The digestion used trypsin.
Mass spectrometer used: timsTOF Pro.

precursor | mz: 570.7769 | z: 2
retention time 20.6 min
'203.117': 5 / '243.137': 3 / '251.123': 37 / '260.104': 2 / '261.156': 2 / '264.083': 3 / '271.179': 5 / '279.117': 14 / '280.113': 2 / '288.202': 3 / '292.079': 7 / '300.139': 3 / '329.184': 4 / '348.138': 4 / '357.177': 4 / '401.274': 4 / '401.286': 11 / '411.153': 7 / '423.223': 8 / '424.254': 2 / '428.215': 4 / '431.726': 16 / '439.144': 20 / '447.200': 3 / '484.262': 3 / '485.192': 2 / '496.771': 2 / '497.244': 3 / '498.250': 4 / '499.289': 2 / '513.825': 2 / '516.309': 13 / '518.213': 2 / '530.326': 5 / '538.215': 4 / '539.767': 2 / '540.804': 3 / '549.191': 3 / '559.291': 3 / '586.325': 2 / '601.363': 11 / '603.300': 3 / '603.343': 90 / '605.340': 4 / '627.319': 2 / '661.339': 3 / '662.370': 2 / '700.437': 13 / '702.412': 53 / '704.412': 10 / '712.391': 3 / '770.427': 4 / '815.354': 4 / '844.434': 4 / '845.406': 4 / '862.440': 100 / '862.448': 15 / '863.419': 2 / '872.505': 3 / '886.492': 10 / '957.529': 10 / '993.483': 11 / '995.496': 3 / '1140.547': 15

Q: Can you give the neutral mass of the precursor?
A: Using (m/z − 1.00728) × 2, the mass is 1139.539 Da.

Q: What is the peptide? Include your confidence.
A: FMC[Carbamidomethyl]VSDILR, very strong

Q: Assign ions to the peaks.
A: 251.123 -> a2, 260.104 -> int. C[Carbamidomethyl]V, 264.083 -> int. MC[Carbamidomethyl]-CO, 271.179 -> y2-NH3, 279.117 -> b2, 288.202 -> y2, 292.079 -> int. MC[Carbamidomethyl], 401.286 -> y3, 411.153 -> a3, 431.726 -> y7(2+), 439.144 -> b3, 497.244 -> y8(2+), 499.289 -> y4-NH3, 516.309 -> y4, 538.215 -> b4, 586.325 -> y5-NH3, 603.343 -> y5, 702.412 -> y6, 844.434 -> y7-H2O, 845.406 -> y7-NH3, 862.448 -> y7, 993.483 -> y8, 1140.547 -> precursor
Further peaks fit a co-eluting peptide: ALAGEVAELIR/2 at m/z 571.33, with 530.326 -> y4, 601.363 -> y5, 700.437 -> y6, 886.492 -> y8, 957.529 -> y9